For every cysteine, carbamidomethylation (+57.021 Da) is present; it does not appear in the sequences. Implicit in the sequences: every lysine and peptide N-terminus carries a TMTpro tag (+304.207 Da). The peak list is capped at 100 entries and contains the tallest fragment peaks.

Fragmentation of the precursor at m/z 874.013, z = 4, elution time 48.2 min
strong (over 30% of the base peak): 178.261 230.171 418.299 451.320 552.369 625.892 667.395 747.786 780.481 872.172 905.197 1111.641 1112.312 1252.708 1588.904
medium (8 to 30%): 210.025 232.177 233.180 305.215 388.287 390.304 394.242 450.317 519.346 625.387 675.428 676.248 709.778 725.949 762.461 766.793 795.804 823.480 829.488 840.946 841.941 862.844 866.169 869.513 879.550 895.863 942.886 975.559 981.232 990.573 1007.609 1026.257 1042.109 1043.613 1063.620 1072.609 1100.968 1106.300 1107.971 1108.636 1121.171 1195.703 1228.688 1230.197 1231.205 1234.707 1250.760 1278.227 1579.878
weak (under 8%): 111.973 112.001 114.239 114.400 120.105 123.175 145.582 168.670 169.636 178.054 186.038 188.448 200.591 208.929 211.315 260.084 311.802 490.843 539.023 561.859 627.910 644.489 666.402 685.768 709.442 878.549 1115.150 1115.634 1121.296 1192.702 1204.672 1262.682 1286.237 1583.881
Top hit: ITGKNQVTATKADGSTQVIDTK
Reliability: very high
PTMs: only the fixed ones | Elemental formula: C127[13C]28H266N32[15N]8O48 | Bonds covered: 17 of 21 | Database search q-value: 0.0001 | Protein's organism: Mus musculus | Neutral mass: 3492.023 Da
Labelled peaks: y1 = 451.320 | y2 = 552.369 | y3 = 667.395 | y4 = 780.481 | y5 = 879.550 | y6 = 1007.609 | y9 = 1252.708 | y15^2+ = 1072.609 | b1 = 418.299 | b2 = 519.346 | b5^2+ = 561.859 | b6^2+ = 625.892 | b7^2+ = 675.428 | b8^2+ = 725.949 | b11^3+ = 685.768 | b12^3+ = 709.442 | b13^2+ = 1121.171 | b13^3+ = 747.786 | b14^3+ = 766.793 | b15^3+ = 795.804 | b16^3+ = 829.488 | b17^3+ = 872.172 | b18^3+ = 905.197 | b19^3+ = 942.886 | b20^3+ = 981.232 | y6-NH3 = 990.573 | y9-H2O = 1234.707 | a1 = 390.304 | precursor-H2O^4+ = 869.513 | whole tag = 305.215 | b12^3+ isotope = 709.778

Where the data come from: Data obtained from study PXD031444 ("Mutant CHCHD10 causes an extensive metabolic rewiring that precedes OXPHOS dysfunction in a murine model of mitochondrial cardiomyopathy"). The sample under study is from Mus musculus. Recorded for this sample: material: heart. The proteins underwent trypsin digestion. How were the spectra acquired? On Orbitrap Fusion Lumos, using HCD.